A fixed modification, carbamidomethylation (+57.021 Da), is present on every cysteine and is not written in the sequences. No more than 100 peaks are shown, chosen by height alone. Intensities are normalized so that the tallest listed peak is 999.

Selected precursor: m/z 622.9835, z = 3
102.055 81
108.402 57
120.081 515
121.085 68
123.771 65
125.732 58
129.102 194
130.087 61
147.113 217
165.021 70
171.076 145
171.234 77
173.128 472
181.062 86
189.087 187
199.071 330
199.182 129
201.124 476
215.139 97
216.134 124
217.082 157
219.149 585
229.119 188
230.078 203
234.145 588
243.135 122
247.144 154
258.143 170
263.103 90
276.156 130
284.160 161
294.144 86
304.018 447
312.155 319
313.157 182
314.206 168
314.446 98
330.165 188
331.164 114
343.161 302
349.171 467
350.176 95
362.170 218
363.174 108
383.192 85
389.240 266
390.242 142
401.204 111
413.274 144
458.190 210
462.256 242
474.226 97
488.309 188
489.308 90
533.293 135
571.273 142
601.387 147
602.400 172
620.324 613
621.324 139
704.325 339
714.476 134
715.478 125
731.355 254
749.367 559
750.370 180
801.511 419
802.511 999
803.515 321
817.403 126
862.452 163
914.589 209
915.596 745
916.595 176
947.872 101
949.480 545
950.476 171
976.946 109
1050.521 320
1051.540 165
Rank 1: VFDIDNITSLESAIDSK
Est. probability: 99%
Modifications: none
Calculated monoisotopic mass: 1865.9258 Da
Bonds covered: 13 of 16
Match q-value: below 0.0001
Source protein: O-acetylhomoserine (Thiol)-lyase (metY, A0AAI8ML10)
Location: 134-150
Neutral mass: 1865.929 Da
Order taken from the database: V1-F2, I4-N6
Assigned peaks: [(102.06, "imm(E)"), (120.08, "imm(F)"), (121.09, "imm(F) iso1"), (129.10, "y1-H2O"), (130.09, "y1-NH3"), (147.11, "y1"), (171.08, "int TS-H2O"), (173.13, "int SL-CO"), (189.09, "int TS"), (201.12, "int SL"), (215.14, "int IT"), (216.13, "y2-H2O"), (219.15, "a2"), (229.12, "int DI"), (230.08, "int DN"), (234.15, "y2"), (243.14, "int LE"), (247.14, "b2"), (258.14, "y5-H2O(2+)"), (263.10, "int FD"), (331.16, "y3-H2O"), (343.16, "int IDN"), (349.17, "y3"), (350.18, "y3 iso1"), (362.17, "b3"), (363.17, "b3 iso1"), (401.20, "int LESA"), (458.19, "int DIDN"), (462.26, "y4"), (533.29, "y5"), (620.32, "y6"), (621.32, "y6 iso1"), (704.33, "b6"), (731.36, "y7-H2O"), (749.37, "y7"), (750.37, "y7 iso1"), (817.40, "b7"), (862.45, "y8"), (949.48, "y9"), (950.48, "y9 iso1"), (1050.52, "y10")]
Looks chimeric with: ESIISLLVLEK (2+, m/z 622.38): b2 217.08, y2 276.16, b3 330.17, y3 389.24, y4 488.31, y5 601.39, y6 714.48, y7 801.51, y8 914.59

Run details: The sample material stems from Helicobacter cinaedi CCUG 18818 = ATCC BAA-847. Proteome of Helicobacter cinaedi strain BAA-847 was profiled under standard culture conditions and after 24 h infection of M1-type macrophages derived from donor blood, to find proteins linked to pathogenicity and foam cell formation. Sample conditions: strain: ATCC BAA-847. Protease used: trypsin. The instrument used was Q Exactive HF.